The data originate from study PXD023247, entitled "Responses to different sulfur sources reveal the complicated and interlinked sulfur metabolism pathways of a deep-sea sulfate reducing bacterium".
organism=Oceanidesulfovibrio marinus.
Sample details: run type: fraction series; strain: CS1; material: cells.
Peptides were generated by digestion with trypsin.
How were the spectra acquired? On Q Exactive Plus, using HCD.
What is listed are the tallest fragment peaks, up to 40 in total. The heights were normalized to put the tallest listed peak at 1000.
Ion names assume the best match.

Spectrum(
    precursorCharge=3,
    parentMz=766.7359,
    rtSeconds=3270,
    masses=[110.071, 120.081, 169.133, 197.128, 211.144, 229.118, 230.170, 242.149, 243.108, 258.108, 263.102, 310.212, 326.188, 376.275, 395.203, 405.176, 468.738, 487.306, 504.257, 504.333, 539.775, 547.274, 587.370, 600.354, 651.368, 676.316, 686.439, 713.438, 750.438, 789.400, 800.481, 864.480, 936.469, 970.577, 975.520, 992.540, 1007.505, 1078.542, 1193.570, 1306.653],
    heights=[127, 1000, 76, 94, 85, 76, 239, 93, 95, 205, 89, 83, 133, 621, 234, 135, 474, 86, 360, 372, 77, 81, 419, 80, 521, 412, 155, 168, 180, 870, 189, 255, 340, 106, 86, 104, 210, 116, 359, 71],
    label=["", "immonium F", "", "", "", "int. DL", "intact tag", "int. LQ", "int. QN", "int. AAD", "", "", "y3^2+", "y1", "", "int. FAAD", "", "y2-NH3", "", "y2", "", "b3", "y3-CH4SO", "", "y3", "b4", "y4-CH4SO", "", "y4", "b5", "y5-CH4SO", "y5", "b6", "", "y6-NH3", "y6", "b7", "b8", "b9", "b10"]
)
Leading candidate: [+229.1629]-DMAELFAADLQNVM[+15.9949]QK[+229.1629] 0.99
Modified residues: a TMT 6/10/11-plex tag on the N-terminus, oxidation on M14 and a TMT 6/10/11-plex tag on K16
Chemical formula: C94[13C]8H166N22[15N]2O31S2
Monoisotopic mass: 2297.1801 Da
Precursor error: +2.5 ppm
Matched intensity: 78%
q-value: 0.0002
Order not shown by the fragments: D1-A3